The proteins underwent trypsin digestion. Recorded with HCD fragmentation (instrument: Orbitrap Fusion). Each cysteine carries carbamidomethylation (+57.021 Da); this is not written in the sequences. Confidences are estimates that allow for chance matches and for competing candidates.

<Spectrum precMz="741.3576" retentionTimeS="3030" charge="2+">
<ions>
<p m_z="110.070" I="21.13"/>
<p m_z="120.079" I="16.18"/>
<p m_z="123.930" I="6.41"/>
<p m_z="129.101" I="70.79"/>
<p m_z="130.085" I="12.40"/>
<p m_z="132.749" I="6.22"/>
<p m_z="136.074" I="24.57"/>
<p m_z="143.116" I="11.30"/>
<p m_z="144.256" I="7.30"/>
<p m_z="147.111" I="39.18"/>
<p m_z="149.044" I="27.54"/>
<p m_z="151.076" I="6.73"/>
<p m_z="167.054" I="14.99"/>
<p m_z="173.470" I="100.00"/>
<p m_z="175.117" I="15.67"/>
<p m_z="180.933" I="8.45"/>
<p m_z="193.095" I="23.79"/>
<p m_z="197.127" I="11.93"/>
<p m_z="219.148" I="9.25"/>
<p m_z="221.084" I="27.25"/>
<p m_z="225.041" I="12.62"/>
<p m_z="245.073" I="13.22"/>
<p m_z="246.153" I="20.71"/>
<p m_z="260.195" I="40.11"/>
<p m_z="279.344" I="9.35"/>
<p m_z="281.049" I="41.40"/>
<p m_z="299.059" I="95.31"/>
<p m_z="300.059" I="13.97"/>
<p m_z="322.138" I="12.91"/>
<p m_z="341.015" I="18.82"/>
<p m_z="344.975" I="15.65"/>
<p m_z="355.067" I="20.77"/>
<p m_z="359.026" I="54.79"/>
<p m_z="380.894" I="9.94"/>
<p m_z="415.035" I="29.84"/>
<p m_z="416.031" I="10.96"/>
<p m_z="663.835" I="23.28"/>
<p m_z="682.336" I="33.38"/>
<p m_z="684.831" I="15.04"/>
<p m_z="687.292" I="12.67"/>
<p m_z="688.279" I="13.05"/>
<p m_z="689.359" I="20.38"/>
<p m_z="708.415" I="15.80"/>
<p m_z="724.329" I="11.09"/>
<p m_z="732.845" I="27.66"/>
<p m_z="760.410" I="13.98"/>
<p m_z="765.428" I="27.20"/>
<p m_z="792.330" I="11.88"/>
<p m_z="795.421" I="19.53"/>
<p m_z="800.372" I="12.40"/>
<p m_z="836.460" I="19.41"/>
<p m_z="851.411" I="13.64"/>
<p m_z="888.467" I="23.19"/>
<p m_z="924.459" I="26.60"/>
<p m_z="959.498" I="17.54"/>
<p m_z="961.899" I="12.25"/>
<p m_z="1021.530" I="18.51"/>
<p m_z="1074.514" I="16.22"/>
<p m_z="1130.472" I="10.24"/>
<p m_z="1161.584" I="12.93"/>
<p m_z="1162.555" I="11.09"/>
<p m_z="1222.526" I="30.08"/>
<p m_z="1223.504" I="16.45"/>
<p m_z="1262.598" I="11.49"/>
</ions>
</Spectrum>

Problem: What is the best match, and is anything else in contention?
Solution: [+42.0106]-ASNDKEISYGDLK (high)

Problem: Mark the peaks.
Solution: 147.111: y1 | 260.195: y2 | 682.336: y6 | 795.421: y7 | 924.459: y8 | 684.831: y12++ | 687.292: b6 | 800.372: b7 | 1222.526: b11 | 129.101: y1-H2O | 130.085: y1-NH3 | 732.845: parent-NH3++ | 136.074: imm Y
Probable co-eluting peptide: GYTSDAGASEGLNLK, 2+, precursor 741.86. Ions: 322.138: b3 | 760.410: y7 | 888.467: y9 | 1223.504: b13